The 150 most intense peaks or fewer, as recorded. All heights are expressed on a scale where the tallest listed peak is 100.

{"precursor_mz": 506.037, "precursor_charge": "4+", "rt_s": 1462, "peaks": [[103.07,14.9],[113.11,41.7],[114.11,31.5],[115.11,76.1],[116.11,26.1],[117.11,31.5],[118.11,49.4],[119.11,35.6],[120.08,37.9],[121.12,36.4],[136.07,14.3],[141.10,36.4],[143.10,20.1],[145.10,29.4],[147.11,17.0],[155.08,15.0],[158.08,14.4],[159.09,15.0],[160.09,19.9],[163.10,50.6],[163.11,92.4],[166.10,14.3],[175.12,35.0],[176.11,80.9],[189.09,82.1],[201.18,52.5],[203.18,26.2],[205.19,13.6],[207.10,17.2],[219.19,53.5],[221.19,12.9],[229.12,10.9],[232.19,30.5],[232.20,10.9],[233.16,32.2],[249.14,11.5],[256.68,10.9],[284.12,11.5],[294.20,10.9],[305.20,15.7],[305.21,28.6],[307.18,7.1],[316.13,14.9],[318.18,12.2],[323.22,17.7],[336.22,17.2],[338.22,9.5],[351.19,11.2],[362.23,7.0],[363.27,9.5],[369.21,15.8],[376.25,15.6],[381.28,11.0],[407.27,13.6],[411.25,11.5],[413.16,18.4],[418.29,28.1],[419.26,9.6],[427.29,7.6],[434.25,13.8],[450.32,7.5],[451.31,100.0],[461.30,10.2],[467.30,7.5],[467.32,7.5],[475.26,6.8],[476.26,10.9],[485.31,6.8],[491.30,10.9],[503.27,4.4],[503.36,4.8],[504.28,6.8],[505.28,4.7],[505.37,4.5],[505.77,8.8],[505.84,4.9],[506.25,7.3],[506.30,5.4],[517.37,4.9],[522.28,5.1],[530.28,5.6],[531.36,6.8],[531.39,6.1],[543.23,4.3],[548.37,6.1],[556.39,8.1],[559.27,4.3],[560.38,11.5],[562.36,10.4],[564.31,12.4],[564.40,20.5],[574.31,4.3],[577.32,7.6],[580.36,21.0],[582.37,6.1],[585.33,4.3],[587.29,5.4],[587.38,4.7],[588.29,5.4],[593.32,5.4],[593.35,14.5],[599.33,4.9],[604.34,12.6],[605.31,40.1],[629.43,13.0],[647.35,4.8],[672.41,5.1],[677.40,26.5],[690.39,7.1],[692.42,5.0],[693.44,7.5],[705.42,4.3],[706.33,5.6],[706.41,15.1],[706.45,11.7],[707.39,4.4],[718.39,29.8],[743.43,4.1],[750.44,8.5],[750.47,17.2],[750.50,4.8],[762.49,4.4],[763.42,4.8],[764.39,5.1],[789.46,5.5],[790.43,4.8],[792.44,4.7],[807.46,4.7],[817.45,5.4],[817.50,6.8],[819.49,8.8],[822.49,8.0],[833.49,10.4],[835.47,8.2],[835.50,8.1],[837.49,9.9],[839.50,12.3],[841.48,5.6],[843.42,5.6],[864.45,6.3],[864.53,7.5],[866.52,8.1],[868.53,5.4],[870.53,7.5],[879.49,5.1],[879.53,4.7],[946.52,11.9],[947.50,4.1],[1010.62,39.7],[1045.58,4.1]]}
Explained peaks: 451.31 -> y1, 564.40 -> y2, 693.44 -> y3, 822.49 -> y4, 879.49 -> y5, 419.26 -> b1, 605.31 -> b3, 718.39 -> b4, 817.45 -> b5, 946.52 -> b6, 1045.58 -> b7, 338.22 -> y3-H2O(2+), 588.29 -> b3-NH3, 577.32 -> a3, 305.21 -> intact tag, 113.11 -> reporter, 114.11 -> reporter, 115.11 -> reporter, 116.11 -> reporter, 117.11 -> reporter, 118.11 -> reporter, 119.11 -> reporter, 121.12 -> reporter
Possible sequences:
1. (itraq8)-NGELVEVPGEEIK(itraq8) (good, 90%)
PTMs: an iTRAQ 8-plex tag on the N-terminus and an iTRAQ 8-plex tag on K13 | Chemical formula: C75[13C]14H149N21[15N]2O29 | Calculated monoisotopic mass: 2020.1302 Da | Share of listed intensity explained: 26% | Species: Thermococcus eurythermalis | Residues the ladder does not order: G2-E3

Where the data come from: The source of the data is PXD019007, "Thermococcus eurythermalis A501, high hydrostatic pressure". In terms of species, the sample is from Thermococcus eurythermalis. Sample details: strain: A501; material: cells; medium: Thermococcales rich medium; genome: CP008887-CP008888. Protease for the digest: trypsin. MS instrument: TripleTOF 5600.